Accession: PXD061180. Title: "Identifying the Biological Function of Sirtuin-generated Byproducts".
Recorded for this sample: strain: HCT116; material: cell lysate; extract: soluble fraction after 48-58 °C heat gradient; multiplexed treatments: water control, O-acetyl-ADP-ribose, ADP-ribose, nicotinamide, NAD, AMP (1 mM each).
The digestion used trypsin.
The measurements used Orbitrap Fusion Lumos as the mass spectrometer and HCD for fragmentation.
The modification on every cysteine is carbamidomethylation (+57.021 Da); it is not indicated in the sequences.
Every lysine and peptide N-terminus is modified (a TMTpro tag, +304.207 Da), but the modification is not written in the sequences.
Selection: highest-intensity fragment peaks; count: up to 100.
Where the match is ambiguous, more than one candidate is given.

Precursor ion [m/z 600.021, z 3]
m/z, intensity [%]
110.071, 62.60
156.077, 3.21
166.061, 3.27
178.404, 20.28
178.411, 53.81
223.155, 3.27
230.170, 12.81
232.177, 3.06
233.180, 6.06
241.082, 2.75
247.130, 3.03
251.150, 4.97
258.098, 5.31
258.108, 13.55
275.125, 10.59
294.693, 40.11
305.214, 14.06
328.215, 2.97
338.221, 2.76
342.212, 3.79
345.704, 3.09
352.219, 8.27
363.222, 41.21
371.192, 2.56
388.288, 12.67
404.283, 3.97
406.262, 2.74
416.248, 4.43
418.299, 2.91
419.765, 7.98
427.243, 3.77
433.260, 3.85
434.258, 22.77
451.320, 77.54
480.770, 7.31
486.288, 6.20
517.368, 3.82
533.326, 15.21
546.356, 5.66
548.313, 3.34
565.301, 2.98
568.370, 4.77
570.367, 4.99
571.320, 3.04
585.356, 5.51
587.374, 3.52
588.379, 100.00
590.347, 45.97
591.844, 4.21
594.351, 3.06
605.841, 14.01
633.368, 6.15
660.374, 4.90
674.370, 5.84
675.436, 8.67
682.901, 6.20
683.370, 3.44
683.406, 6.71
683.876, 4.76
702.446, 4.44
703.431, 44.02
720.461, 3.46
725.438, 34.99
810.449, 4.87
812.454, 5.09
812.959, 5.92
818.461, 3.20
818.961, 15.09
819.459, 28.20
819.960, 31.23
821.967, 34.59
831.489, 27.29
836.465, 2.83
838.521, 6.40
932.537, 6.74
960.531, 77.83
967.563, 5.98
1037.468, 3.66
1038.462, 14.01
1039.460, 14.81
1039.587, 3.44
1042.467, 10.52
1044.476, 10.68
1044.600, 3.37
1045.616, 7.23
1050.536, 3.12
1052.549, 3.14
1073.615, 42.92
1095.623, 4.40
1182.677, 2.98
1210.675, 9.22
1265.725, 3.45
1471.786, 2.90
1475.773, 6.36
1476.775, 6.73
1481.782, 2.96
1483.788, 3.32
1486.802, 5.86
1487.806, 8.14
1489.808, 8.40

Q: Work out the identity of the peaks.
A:
- 451.320: y1
- 588.379: y2
- 294.693: y2^2
- 725.438: y3
- 363.222: y3^2
- 838.521: y4
- 419.765: y4^2
- 967.563: y5
- 1095.623: y6
- 548.313: y6^2
- 1265.725: y8
- 633.368: y8^2
- 682.901: y9^2
- 434.258: b1
- 533.326: b2
- 590.347: b3
- 703.431: b4
- 831.489: b5
- 960.531: b6
- 1073.615: b7
- 1210.675: b8
- 605.841: b8^2
- 674.370: b9^2
- 570.367: y2-H2O
- 406.262: a1
- 675.436: a4
- 932.537: a6
- 1045.616: a7
- 1182.677: a8
- 223.155: internal IH-CO
- 247.130: internal HH-CO
- 251.150: internal IH
- 258.108: internal QE
- 275.125: internal HH
- 371.192: internal IQE
- 110.071: imm. H
- 305.214: tag ion
- 683.406: y9^2 13C

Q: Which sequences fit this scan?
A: EVGIQEIHHK, probability 0.99

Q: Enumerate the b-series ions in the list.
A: b1, b2, b3, b4, b5, b6, b7, b8 and b9.

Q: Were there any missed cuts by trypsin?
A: No missed cleavages.

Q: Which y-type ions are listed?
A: y1, y2, y3, y4, y5, y6, y8 and y9.